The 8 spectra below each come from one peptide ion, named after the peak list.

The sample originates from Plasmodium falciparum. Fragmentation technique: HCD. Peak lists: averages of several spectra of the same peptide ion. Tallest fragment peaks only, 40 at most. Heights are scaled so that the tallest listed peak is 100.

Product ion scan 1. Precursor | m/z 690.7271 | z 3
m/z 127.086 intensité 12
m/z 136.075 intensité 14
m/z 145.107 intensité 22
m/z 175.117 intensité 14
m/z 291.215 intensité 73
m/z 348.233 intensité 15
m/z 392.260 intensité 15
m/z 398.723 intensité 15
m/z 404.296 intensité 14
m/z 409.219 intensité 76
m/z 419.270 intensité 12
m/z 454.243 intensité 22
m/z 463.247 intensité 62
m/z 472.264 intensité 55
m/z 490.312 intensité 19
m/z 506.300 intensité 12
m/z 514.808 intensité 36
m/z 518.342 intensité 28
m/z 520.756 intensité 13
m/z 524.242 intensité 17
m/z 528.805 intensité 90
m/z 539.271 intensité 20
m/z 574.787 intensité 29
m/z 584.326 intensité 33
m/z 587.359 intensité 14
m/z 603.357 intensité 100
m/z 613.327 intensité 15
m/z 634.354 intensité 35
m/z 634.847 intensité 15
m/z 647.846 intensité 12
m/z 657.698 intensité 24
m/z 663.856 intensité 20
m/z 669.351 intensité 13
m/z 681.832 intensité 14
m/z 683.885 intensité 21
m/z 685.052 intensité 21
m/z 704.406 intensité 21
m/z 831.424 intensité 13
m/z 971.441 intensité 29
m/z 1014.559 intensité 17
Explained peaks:
145.107 intact tag
291.215 y1
392.260 y2
472.264 b7^2
506.300 y3
528.805 b8^2
603.357 y4
634.354 b10^2
634.847 b10^2 iso1
683.885 b11^2
685.052 precursor-NH3^3
704.406 y5
1014.559 y8
Suggested sequence: [iTRAQ4plex]-GTSGHSK[iTRAQ4plex]LPNVTPNTK[iTRAQ4plex]
Chance of being right: 0.99
Other candidates: none
Calculated monoisotopic mass: 2069.1595 Da | Matched intensity: 45%

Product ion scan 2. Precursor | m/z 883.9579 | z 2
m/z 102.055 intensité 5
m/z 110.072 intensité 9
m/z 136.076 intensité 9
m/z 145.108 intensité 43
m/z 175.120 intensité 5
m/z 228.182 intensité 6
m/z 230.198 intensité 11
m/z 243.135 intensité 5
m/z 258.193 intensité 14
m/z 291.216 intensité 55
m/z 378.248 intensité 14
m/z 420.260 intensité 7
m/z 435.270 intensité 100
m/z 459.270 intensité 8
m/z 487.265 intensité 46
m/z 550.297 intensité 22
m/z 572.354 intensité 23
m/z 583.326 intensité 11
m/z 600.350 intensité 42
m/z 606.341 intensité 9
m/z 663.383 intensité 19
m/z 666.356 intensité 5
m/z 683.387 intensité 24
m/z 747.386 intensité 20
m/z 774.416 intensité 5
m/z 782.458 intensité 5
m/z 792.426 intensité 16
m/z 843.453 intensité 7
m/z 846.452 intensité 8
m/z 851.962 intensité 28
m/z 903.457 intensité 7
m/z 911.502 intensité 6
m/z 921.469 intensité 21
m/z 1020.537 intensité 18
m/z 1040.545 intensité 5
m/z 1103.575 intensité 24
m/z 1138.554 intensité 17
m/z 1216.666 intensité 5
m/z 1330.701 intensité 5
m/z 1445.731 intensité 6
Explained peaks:
102.055 immonium E
145.108 intact tag
230.198 a1
243.135 int EL
258.193 b1
291.216 y1
378.248 y2
435.270 y3
459.270 a3
487.265 b3
550.297 y4
572.354 a4
583.326 b4-NH3
600.350 b4
663.383 y5
683.387 b5-CH4SO
747.386 b5
774.416 y6-H2O
782.458 b6-CH4SO
792.426 y6
846.452 b6
851.962 precursor-CH4SO^2
903.457 y7-H2O
911.502 b7-CH4SO
921.469 y7
1020.537 y8
1040.545 b8-CH4SO
1103.575 y9-CH4SO
1216.666 y10-CH4SO
1330.701 y11-CH4SO
1445.731 y12-CH4SO
Suggested sequence: [iTRAQ4plex]-IDNLM[Oxidation]VEELDGSK[iTRAQ4plex]
Chance of being right: 0.99
Other candidates: none
Calculated monoisotopic mass: 1765.9012 Da | Matched intensity: 89%

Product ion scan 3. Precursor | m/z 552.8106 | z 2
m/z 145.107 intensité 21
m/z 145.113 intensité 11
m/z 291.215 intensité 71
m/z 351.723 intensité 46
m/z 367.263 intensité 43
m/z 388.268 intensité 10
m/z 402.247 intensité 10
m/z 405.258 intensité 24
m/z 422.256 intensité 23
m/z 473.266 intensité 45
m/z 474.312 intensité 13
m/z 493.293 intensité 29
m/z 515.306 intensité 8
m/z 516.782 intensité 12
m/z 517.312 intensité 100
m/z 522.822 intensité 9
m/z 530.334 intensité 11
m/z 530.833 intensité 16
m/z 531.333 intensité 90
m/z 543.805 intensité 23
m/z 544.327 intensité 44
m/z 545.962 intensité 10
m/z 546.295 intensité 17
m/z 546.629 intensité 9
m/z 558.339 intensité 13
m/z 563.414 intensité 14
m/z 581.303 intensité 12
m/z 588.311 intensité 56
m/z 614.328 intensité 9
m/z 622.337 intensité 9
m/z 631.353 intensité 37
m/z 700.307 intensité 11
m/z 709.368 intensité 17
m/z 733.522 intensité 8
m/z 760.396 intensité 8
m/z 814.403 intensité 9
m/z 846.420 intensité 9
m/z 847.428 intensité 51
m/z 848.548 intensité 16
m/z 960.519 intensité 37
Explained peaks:
145.107 intact tag
291.215 y1
402.247 y2-H2O
517.312 y3
543.805 precursor-H2O^2
588.311 b4
614.328 y4-NH3
631.353 y4
760.396 y5
814.403 b6
847.428 y6
Suggested sequence: [iTRAQ4plex]-LSENPEK[iTRAQ4plex]
Chance of being right: 0.99
Other candidates: none
Calculated monoisotopic mass: 1103.6066 Da | Matched intensity: 39%

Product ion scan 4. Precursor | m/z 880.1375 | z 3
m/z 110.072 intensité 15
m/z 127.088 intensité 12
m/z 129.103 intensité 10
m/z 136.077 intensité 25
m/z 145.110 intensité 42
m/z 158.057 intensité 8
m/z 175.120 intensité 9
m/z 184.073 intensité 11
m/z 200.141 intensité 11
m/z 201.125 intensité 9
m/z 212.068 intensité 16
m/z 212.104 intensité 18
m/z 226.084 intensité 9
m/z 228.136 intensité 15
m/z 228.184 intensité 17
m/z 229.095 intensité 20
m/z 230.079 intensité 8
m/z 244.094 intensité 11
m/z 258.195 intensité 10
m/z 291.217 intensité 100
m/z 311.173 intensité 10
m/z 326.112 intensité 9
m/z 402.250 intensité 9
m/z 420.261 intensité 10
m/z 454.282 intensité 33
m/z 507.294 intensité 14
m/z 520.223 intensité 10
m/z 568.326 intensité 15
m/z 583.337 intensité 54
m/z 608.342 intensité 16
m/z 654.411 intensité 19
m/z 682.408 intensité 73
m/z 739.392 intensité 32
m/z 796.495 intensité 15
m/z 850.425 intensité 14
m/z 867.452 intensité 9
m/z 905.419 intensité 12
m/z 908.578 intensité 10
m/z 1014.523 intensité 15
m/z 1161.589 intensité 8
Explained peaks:
136.077 immonium Y
145.110 intact tag
200.141 int LN-CO
212.104 int NP
228.136 int LN
229.095 int NN
258.195 b1
291.217 y1
311.173 int PNV
454.282 y2
568.326 y3
583.337 b4
654.411 a5
682.408 b5
739.392 y5
850.425 y6-NH3
867.452 y6
908.578 b7
1014.523 y7
1161.589 y8
Suggested sequence: [iTRAQ4plex]-INPNVLLNNNNLFFQGNNYK[iTRAQ4plex]
Chance of being right: 0.99
Other candidates: none
Calculated monoisotopic mass: 2637.3907 Da | Matched intensity: 70%

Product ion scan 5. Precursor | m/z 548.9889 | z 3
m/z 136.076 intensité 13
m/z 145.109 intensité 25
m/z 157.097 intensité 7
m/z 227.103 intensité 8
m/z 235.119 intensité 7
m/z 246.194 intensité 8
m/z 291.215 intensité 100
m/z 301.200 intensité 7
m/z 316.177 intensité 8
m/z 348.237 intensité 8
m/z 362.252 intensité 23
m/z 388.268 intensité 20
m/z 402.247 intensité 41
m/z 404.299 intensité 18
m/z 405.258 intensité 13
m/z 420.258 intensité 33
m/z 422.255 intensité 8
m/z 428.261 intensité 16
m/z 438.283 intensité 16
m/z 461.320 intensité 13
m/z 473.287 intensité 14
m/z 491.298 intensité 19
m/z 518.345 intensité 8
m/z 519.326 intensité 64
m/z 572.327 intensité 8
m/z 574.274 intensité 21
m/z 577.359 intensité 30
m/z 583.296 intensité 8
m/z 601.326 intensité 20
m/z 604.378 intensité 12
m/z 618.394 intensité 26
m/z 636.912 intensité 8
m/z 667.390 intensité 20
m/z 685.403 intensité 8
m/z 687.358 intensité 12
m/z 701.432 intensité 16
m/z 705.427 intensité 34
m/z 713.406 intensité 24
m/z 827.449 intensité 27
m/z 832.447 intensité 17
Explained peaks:
145.109 intact tag
291.215 y1
402.247 y2-H2O
420.258 y2
519.326 y3
583.296 b4-NH3
618.394 y4
685.403 a5
705.427 y5
713.406 b5
827.449 b6
Suggested sequence: [iTRAQ4plex]-INNNINISVVEK[iTRAQ4plex]
Chance of being right: 0.99
Other candidates: none
Calculated monoisotopic mass: 1643.9450 Da | Matched intensity: 50%

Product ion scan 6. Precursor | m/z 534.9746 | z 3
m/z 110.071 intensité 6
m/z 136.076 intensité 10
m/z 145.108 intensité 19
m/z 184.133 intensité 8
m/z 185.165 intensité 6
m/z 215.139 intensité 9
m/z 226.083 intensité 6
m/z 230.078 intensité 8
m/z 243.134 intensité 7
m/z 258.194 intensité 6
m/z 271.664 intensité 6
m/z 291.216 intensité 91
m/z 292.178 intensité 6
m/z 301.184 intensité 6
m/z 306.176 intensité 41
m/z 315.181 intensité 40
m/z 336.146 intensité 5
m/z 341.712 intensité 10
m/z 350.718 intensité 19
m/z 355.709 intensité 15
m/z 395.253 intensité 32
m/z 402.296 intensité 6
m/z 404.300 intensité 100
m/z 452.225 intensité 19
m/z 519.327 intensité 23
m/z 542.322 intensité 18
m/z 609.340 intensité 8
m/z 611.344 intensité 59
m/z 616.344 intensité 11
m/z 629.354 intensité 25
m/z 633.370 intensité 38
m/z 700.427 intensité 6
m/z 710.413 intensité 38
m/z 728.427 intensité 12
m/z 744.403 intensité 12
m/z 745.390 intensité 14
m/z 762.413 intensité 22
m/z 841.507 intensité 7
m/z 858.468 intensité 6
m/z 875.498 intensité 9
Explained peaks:
110.071 immonium H
145.108 intact tag
215.139 int LE-CO
230.078 int ND
243.134 int LE
258.194 b1
271.664 b3^2
291.216 y1
306.176 b4-H2O^2
315.181 b4^2
355.709 b5-H2O^2
395.253 b2
404.300 y2
519.327 y3
542.322 b3
611.344 b4-H2O
616.344 y4-NH3
629.354 b4
633.370 y4
700.427 a5
710.413 b5-H2O
728.427 b5
744.403 y5-H2O
745.390 y5-NH3
762.413 y5
841.507 b6
858.468 y6-NH3
875.498 y6
Suggested sequence: [iTRAQ4plex]-LHFSVLENDLK[iTRAQ4plex]
Chance of being right: 0.99
Other candidates: none
Calculated monoisotopic mass: 1601.9021 Da | Matched intensity: 86%

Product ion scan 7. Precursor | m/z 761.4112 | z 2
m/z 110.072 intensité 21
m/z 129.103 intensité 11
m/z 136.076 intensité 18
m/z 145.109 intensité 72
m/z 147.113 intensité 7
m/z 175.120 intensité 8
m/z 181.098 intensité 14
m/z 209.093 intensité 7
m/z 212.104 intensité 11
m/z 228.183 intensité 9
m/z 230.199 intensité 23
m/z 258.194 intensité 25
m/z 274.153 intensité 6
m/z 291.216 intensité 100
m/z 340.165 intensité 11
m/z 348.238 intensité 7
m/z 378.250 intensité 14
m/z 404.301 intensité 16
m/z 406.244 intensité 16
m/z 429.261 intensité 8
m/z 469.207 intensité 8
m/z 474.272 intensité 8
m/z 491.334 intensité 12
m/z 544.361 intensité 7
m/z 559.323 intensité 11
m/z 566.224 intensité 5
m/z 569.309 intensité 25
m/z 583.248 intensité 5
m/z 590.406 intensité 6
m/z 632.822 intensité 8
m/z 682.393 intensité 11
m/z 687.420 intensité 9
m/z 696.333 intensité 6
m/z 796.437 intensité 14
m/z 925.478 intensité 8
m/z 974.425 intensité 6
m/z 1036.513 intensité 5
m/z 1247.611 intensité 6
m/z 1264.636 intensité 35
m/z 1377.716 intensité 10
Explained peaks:
136.076 immonium Y
145.109 intact tag
212.104 int PN
230.199 a1
258.194 b1
291.216 y1
340.165 int PNQ
406.244 y2
469.207 int PNQE
569.309 y3
583.248 int PNQEN
632.822 y9^2
682.393 y4
696.333 int PNQENL
796.437 y5
925.478 y6
1036.513 y7-NH3
1247.611 y9-NH3
1264.636 y9
Suggested sequence: [iTRAQ4plex]-LPNQENLYDK[iTRAQ4plex]
Chance of being right: 0.99
Other candidates: none
Calculated monoisotopic mass: 1520.8078 Da | Matched intensity: 67%

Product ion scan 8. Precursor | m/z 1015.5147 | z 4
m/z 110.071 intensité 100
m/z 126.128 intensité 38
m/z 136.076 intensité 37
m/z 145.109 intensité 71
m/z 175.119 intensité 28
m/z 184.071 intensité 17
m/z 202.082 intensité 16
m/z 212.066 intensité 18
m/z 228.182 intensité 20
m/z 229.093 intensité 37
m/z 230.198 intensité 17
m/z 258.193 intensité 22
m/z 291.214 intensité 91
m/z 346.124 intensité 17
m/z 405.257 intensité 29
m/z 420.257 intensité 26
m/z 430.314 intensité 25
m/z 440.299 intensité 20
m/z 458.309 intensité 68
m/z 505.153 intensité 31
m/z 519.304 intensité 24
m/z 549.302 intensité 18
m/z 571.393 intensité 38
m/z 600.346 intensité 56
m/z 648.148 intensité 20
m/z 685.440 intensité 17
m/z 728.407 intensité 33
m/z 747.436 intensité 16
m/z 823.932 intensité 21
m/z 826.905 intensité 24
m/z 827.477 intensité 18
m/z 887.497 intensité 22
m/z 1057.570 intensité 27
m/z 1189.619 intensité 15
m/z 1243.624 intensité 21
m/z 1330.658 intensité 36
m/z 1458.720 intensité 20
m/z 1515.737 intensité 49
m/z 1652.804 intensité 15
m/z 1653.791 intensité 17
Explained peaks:
110.071 immonium H
136.076 immonium Y
145.109 intact tag
175.119 y1
184.071 int NS-H2O
202.082 int NS
229.093 int NN
230.198 a1
258.193 b1
430.314 a3
440.299 b3-H2O
458.309 b3
571.393 b4
600.346 y5
685.440 b5
728.407 y6
826.905 y15^2
827.477 y7
1057.570 y9
1243.624 y11
1330.658 y12
1458.720 y13
1515.737 y14
1652.804 y15
1653.791 y15 iso1
Suggested sequence: [iTRAQ4plex]-ISLINSNGSNK[iTRAQ4plex]NDVNNAYTVHGQSGETEVQPSQLR
Chance of being right: 0.90
Other candidates: none
Calculated monoisotopic mass: 4058.0297 Da | Matched intensity: 67%